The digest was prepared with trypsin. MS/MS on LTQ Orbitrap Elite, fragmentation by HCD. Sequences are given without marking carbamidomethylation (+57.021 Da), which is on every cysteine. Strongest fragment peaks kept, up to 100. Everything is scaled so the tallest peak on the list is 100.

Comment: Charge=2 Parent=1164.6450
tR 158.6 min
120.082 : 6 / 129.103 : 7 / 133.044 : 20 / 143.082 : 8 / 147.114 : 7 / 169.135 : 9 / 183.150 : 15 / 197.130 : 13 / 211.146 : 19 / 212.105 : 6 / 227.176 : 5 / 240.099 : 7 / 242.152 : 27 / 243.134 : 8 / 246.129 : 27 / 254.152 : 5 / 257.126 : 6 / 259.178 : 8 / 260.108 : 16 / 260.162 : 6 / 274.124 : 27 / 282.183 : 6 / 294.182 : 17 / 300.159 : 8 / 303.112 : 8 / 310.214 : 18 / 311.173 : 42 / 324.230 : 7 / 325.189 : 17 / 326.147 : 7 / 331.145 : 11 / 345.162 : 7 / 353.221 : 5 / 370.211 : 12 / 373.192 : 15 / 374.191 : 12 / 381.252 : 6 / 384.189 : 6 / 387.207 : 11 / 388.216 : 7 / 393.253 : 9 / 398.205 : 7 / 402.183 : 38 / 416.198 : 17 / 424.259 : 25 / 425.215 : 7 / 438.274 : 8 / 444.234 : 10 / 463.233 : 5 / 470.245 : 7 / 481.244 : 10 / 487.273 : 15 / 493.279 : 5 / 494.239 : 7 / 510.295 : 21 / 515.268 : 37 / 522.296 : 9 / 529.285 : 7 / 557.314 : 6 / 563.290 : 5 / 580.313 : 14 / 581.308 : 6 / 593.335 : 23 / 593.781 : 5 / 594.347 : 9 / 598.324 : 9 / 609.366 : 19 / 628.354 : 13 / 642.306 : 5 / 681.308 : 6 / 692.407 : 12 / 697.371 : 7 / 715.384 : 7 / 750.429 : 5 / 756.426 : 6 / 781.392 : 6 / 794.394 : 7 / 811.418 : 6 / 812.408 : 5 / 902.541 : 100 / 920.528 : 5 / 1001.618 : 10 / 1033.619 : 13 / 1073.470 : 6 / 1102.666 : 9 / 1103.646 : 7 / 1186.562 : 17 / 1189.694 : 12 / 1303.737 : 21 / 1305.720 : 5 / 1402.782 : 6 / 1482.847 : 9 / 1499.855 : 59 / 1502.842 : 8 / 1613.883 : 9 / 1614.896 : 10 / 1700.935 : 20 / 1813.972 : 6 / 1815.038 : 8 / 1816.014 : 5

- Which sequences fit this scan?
  AAVCIISNPVNSTVPIVAEVFK 99%

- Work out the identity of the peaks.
  y1 at 147.114 | y2 at 294.182 | y3 at 393.253 | y4 at 522.296 | y5 at 593.335 | y6 at 692.407 | y8 at 902.541 | y9 at 1001.618 | y10 at 1102.666 | y11 at 1189.694 | y12 at 1303.737 | y14 at 1499.855 | y14++ at 750.429 | y15 at 1613.883 | y16 at 1700.935 | b2 at 143.082 | b3 at 242.152 | b4 at 402.183 | b5 at 515.268 | b6 at 628.354 | b7 at 715.384 | y1-H2O at 129.103 | y14-NH3 at 1482.847 | b7-H2O at 697.371 | b8-H2O at 811.418 | b8-NH3 at 812.408 | a4 at 374.191 | a5 at 487.273 | int VAE at 300.159 | int VPI at 310.214 | int NPV at 311.173 | int AVC at 331.145 | int VCI at 373.192 | int PIVA at 381.252 | int CII at 387.207 | int SNPV at 398.205 | int NPVN at 425.215 | int AVCI at 444.234 | int PIVAE at 510.295 | int PVNSTV at 598.324 | int PIVAEV at 609.366 | F immonium at 120.082 | C(cam) immonium at 133.044 | y15 isotope at 1614.896

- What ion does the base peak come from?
  Peak at m/z 902.541, assigned y8: the last 8 residues (PIVAEVFK), charge 1+.

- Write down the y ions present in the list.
  y1, y2, y3, y4, y5, y6, y8, y9, y10, y11, y12, y14, y15 and y16.